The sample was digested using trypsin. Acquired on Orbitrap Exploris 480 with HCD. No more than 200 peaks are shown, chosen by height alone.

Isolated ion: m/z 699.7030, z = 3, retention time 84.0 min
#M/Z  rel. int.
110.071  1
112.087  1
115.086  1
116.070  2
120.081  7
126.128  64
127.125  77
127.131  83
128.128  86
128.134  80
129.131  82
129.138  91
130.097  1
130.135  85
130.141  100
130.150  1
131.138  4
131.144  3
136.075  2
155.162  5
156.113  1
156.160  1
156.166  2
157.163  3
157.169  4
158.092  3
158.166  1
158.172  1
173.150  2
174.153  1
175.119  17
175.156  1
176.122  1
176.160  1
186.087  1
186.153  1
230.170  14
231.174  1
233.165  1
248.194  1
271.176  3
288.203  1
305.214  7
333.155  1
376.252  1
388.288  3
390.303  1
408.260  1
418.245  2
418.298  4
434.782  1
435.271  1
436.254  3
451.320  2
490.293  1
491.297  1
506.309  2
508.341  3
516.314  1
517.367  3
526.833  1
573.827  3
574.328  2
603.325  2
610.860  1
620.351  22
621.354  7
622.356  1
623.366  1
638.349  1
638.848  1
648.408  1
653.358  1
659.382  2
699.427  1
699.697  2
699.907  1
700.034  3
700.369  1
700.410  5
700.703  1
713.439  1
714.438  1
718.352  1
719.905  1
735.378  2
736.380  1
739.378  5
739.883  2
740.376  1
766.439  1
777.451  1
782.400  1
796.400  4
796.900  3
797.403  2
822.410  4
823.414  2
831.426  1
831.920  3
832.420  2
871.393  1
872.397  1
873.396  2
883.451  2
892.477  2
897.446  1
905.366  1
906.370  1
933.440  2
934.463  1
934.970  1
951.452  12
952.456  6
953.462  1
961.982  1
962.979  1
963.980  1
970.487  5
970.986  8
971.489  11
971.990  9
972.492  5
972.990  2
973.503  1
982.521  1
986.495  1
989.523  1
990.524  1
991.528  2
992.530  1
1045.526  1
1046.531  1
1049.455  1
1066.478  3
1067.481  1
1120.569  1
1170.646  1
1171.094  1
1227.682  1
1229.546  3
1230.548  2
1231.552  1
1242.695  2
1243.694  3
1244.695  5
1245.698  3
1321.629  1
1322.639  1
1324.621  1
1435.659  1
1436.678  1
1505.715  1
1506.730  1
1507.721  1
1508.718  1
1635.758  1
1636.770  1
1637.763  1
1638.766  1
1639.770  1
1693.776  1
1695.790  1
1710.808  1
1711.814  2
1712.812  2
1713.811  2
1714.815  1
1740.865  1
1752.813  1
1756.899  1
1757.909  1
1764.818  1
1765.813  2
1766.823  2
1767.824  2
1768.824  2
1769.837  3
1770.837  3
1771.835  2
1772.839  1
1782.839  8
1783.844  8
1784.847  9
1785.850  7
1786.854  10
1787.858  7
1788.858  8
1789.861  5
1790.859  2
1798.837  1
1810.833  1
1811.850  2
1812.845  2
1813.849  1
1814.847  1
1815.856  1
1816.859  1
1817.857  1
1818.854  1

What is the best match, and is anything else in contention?
[TMTpro]-MK[TMTpro]YDESDNAFIR (very strong, 99%)

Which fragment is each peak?
112.087 imm R-NH3, 120.081 imm F, 126.128 reporter, 127.125 reporter, 127.131 reporter, 128.128 reporter, 128.134 reporter, 129.131 reporter, 129.138 reporter, 130.135 reporter, 130.141 reporter, 131.138 reporter, 131.144 reporter, 136.075 imm Y, 158.092 y1-NH3, 175.119 y1, 176.122 y1 iso1, 186.087 internal NA, 271.176 y2-NH3, 288.203 y2, 305.214 intact tag, 333.155 internal NAF, 408.260 a1, 418.245 y3-NH3, 434.782 b2(2+), 435.271 y3, 436.254 b1, 506.309 y4, 516.314 b3(2+), 573.827 b4(2+), 574.328 b4(2+) iso1, 603.325 y5-NH3, 620.351 y5, 621.354 y5 iso1, 622.356 y5 iso2, 638.349 b5(2+), 638.848 b5(2+) iso1, 718.352 y6-NH3, 735.378 y6, 736.380 y6 iso1, 739.378 b7(2+), 739.883 b7(2+) iso1, 796.400 b8(2+), 796.900 b8(2+) iso1, 797.403 b8(2+) iso2, 822.410 y7, 823.414 y7 iso1, 831.426 y11(2+), 831.920 b9(2+), 832.420 b9(2+) iso1, 933.440 y8-H2O, 951.452 y8, 952.456 y8 iso1, 953.462 y8 iso2, 1049.455 y9-NH3, 1066.478 y9, 1067.481 y9 iso1, 1229.546 y10, 1230.548 y10 iso1, 1231.552 y10 iso2
Likely co-fragmented peptide: [TMTpro]-LVMEDGK[TMTpro] [z=2] - 451.320 y1, 508.341 y2, 517.367 b2, 623.366 y3, 648.408 b3, 777.451 b4, 883.451 y5, 892.477 b5, 982.521 y6